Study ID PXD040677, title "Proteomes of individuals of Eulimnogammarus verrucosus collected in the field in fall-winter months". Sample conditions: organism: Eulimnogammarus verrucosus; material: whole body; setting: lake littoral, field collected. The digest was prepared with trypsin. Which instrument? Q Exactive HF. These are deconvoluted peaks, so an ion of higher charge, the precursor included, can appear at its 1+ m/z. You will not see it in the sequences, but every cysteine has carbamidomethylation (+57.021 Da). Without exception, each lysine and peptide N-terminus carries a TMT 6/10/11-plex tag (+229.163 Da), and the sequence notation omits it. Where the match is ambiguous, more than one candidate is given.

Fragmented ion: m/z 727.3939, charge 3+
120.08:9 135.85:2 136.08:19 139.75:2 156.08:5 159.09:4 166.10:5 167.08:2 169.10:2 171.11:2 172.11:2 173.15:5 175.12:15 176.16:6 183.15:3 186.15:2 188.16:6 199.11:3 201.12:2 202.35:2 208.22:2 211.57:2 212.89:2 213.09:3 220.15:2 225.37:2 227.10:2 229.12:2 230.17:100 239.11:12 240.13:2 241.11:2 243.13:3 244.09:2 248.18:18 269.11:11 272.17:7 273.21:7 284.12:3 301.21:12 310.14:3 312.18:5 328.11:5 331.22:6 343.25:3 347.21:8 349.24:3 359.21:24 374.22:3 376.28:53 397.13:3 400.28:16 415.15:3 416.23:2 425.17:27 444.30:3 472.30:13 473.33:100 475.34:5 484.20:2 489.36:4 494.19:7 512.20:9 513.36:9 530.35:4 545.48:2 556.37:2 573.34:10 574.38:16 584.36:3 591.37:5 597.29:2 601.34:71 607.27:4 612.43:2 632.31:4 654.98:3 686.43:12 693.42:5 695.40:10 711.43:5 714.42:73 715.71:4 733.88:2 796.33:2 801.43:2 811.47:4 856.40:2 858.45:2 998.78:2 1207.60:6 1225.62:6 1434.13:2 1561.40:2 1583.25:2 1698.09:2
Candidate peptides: {"ELELPPDDSLMHTPK": "99%"}
Mods: only the fixed ones
Elemental formula: C91[13C]8H160N20[15N]2O30S
Mass error: -0.1 ppm
Assignments:
ion	m/z
int. TP-CO	171.11
int. TP	199.11
int. SL	201.12
int. PD	213.09
tag ion	230.17
int. HT	239.11
int. MH-CO	241.11
int. LE	243.13
int. MH	269.11
int. PPD	310.14
int. PDD	328.11
a1	331.22
y4-H2O++	347.21
b1	359.21
y1	376.28
int. PDDS	415.15
int. PPDD	425.17
a2	444.30
b2	472.30
y2	473.33
int. PPDDS	512.20
y3-H2O	556.37
a3	573.34
y3	574.38
b3	601.34
a4	686.43
y4-H2O	693.42
y4	711.43
b4	714.42
y11++	733.88
b5	811.47
b9-H2O	1207.60
b9	1225.62